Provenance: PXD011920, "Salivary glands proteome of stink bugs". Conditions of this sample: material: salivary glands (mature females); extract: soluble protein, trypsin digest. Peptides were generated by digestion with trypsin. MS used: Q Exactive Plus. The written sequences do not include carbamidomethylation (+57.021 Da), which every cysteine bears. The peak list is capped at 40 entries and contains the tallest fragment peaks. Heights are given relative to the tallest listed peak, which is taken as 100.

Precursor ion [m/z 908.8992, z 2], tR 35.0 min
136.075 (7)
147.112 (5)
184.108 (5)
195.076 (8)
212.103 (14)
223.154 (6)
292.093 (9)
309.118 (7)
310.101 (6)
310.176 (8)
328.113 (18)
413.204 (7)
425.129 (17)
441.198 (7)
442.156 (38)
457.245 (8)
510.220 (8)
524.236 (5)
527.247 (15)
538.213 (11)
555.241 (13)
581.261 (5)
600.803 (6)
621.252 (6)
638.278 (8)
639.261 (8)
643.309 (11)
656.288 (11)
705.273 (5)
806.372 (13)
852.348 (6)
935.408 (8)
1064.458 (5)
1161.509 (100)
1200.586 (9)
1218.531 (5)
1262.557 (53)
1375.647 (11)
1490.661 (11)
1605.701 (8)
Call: NPDDITPEEYGEFYK
Certainty: high, 99%
Other possibilities: nothing close
PTMs: none
Calculated mass: 1815.7839 Da
Precursor error: -0.0 ppm
Share of listed intensity explained: 87%
Backbone bonds with an ion: 12 of 14
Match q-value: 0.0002
Residues whose order the peaks leave open: N1-P2, G11-E12
Fragment matches:
ion	m/z
y1	147.112
y2	310.176
y3	457.245
y5	643.309
y6	806.372
y7	935.408
y8	1064.458
y9	1161.509
y9++	581.261
y10	1262.557
y11	1375.647
y12	1490.661
y13	1605.701
b2	212.103
b4	442.156
b5	555.241
b6	656.288
b2-NH3	195.076
b3-H2O	309.118
b3-NH3	310.101
b4-NH3	425.129
b5-NH3	538.213
b6-H2O	638.278
b6-NH3	639.261
a2	184.108
a5	527.247
int PDD	328.113
int PDDI	441.198
int PEEYGE	705.273
immonium Y	136.075